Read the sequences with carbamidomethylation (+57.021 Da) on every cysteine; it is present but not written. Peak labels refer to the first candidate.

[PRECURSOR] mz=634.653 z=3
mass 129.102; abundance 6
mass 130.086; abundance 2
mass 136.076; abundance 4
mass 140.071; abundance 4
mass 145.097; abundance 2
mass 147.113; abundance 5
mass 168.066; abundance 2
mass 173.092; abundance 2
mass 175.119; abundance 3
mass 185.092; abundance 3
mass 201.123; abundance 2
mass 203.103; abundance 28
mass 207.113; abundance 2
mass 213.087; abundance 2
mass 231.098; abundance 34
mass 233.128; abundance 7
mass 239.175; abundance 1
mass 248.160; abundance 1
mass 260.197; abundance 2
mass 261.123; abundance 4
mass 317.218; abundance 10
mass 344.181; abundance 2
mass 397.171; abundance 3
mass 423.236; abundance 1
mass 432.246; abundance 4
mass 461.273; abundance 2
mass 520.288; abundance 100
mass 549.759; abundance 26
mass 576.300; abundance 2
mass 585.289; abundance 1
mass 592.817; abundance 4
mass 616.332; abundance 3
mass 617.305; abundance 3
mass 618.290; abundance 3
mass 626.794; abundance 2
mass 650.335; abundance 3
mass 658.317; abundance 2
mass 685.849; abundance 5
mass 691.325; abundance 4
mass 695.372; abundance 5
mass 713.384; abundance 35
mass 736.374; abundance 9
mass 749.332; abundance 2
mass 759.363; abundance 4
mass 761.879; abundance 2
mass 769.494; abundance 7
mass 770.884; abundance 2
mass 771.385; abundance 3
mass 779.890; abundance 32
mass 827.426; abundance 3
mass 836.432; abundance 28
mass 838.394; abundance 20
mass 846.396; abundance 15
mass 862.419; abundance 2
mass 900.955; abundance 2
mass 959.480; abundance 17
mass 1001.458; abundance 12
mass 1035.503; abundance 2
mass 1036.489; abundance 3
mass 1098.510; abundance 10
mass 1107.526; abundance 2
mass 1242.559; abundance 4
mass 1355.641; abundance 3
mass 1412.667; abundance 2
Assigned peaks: {"y1+ +K": 147.113, "y2+ +L": 260.197, "y3+ +G": 317.218, "y4+ +N(deam)": 432.246, "y6+ +PS": 616.332, "y7+ +P": 713.384, "y11++": 592.817, "y12++ +D": 650.335, "y13++ +A": 685.849, "y14++ +T": 736.374, "y15++ +S": 779.890, "y16++ +I": 836.432, "y17++ +E": 900.955, "b2+ +TE": 231.098, "b3+ +I": 344.181, "y1-H2O+": 129.102, "y1-NH3+": 130.086, "y7-H2O+": 695.372, "y15-H2O++": 770.884, "y16-H2O++": 827.426, "b2-H2O+": 213.087, "b6-H2O+": 585.289, "a2+": 203.103, "int TA-CO": 145.097, "int TA": 173.092, "int PS": 185.092, "int IS": 201.123, "int DPPS": 397.171, "y15-H2O++ isotope": 771.385}
Candidate sequences:
1. TEISTADSLRDPPSN(deam)GLK - 0.99
PTMs: deamidation on N15
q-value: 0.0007
From protein: Meiotic activator RIM4 (RIM4, P38741)
Precursor neutral mass: 1900.937 Da
Residues the ladder does not order: S8-D11, P13-S14

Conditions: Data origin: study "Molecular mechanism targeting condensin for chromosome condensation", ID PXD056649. This one is from Saccharomyces cerevisiae. Recorded for this sample: material: recombinant full-length Sgo1 with condensin holo-complex; treatment: BS3 crosslinking; extract: gel band, GluC then trypsin digest. Peptides were produced with trypsin as the protease. Measured on Orbitrap Fusion Lumos.